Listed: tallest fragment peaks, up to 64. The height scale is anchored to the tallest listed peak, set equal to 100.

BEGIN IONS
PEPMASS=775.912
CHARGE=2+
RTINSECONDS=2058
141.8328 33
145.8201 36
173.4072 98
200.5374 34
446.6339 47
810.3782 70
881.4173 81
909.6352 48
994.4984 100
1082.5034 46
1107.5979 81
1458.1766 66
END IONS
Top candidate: TTLQLIASENFASR
Chance of being right: 90%
Alternatives: nothing close
Mods: none
Elemental formula: C67H111N19O23
Theoretical neutral mass: 1549.8100 Da
From protein: Serine hydroxymethyltransferase (glyA, A0A0D8FYN4)
Taxon: Ferrimicrobium acidiphilum
Residues the ladder does not order: T1-Q4, S8-R14
Assignments: {"810.3782": "y7", "881.4173": "y8", "994.4984": "y9", "1107.5979": "y10"}

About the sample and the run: This one is from Ferrimicrobium acidiphilum DSM 19497. The proteins had been digested by trypsin. Which instrument and fragmentation? Orbitrap Fusion and HCD.